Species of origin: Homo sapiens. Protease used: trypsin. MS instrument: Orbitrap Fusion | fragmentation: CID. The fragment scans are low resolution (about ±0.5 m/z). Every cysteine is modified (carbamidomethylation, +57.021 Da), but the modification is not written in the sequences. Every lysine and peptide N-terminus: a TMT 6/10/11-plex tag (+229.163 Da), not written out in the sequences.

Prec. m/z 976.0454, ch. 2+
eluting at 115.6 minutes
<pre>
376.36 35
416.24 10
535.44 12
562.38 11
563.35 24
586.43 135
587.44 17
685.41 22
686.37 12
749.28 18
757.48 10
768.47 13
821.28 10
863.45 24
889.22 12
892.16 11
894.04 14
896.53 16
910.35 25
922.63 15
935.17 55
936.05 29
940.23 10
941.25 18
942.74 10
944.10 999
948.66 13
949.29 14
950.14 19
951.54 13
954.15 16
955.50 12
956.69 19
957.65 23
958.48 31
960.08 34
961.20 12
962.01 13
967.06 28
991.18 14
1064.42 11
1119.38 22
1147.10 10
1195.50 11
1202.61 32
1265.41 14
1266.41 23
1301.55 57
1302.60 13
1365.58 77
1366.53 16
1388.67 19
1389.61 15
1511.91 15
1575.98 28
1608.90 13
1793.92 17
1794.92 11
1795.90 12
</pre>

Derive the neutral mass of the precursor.
That works out to 1950.076 Da: (m/z − 1.00728) × 2.

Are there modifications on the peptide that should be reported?
Yes, the peptide has oxidation on M8.

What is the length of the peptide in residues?
The peptide has 12 residues.

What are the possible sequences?
LGYWNQQM[Oxidation]VPIK
Certainty: confident, 99%

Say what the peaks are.
ion	m/z
y1	376.36
y3	586.43
y4	685.41
y8	1202.61
b3	563.35
b5	863.45
b7	1119.38
b8	1266.41
b9	1365.58
b11	1575.98
prec-H2O++	967.06
y3 M+1	587.44
y4 M+1	686.37
b9 M+1	1366.53

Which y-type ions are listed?
y1, y3, y4 and y8.

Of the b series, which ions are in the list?
b3, b5, b7, b8, b9 and b11.

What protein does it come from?
Transcription elongation factor SPT5 (SUPT5H, O00267), residues 247 to 258.

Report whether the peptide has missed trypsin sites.
The peptide contains none.